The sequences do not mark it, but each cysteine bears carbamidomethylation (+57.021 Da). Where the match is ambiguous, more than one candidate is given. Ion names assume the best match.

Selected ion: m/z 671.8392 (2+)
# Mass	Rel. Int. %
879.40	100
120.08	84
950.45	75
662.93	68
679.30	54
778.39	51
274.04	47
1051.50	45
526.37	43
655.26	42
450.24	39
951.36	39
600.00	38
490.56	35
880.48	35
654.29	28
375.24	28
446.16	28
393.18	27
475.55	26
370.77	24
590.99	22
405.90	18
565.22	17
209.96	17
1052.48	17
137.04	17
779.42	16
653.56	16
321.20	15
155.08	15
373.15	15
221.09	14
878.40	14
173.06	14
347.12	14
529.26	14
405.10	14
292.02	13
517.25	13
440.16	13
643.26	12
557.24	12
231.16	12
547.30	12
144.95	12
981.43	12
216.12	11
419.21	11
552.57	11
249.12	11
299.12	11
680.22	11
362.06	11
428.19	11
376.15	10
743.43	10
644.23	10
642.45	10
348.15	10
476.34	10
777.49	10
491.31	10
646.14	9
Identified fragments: immonium F at 120.08, y1-H2O at 137.04, b2 at 144.95, y1 at 155.08, b3-H2O at 274.04, b3 at 292.02, y2 at 321.20, b4 at 393.18, y7++ at 440.16, b5-H2O at 446.16, y3 at 450.24, y9++ at 526.37, y4-H2O or b6-H2O at 547.30, y4 or b6 at 565.22, y10++ at 600.00, y11++ at 643.26, precursor-H2O++ at 662.93, y5 at 679.30, y5 isotope at 680.22, y6 at 778.39, y6 isotope at 779.42, y7 at 879.40, y7 isotope at 880.48, y8 at 950.45, y8 isotope at 951.36, y9 at 1051.50, y9 isotope at 1052.48
Peptide call: GSFTATVNDER[+10.0083]K[+8.0142] (99%)
Modified residues: a heavy SILAC label on R11 and a heavy SILAC label on K12 | Matched intensity: 62% | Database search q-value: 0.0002 | Protein match: DNA-directed RNA polymerase I subunit RPA190 (RPA190, P10964) | Position in protein: 206-217

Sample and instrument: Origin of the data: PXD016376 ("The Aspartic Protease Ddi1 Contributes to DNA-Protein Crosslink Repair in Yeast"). The sample was obtained from Saccharomyces cerevisiae. Sample conditions: material: chromatin fraction. The protease here was trypsin. Which instrument and fragmentation? Orbitrap Fusion and HCD. Low-resolution MS/MS; allow 0.5 m/z on fragment masses.